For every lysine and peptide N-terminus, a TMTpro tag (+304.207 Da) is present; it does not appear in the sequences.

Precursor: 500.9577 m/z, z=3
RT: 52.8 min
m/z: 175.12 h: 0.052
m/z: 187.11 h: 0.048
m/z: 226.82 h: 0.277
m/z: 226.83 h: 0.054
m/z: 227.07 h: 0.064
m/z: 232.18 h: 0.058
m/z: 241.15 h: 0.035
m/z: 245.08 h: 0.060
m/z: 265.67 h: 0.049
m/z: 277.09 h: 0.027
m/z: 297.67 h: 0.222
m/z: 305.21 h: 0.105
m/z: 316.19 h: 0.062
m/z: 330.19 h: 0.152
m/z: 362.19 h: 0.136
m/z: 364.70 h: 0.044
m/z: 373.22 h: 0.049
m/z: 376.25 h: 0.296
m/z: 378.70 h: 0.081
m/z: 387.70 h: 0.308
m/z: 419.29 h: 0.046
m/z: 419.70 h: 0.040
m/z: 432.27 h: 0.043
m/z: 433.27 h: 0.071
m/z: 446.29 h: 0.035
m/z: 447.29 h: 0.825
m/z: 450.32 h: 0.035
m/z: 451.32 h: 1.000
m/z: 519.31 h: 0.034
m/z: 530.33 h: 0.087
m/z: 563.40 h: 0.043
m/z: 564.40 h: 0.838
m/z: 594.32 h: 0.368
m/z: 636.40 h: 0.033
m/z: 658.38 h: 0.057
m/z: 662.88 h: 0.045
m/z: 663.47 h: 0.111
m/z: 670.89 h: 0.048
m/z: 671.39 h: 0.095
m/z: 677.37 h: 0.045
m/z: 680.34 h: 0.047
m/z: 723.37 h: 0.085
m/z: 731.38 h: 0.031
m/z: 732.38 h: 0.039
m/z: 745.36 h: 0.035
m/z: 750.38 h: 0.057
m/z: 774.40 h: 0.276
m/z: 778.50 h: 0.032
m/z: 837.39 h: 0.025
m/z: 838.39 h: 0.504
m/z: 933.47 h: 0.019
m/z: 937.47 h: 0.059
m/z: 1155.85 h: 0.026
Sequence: AAM(ox)EDVLK, 99%
Error: -0.1 ppm | Neutral mass: 1499.851 Da
Peak assignments: 451.32 is y(1), 564.40 is y(2), 447.29 is b(2), 838.39 is b(5), 594.32 is b(3), 376.25 is b(1), 774.40 is b(5)-CH4SO, 663.47 is y(3), 305.21 is whole tag, 530.33 is b(3)-CH4SO, 723.37 is b(4), 227.07 is internal ED-H2O, 245.08 is internal ED, 937.47 is b(6), 419.29 is a(2), 778.50 is y(4), 277.09 is internal M(ox)E

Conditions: Enzyme used for proteolysis: trypsin. The experiment used Orbitrap Fusion Lumos as its mass spectrometer.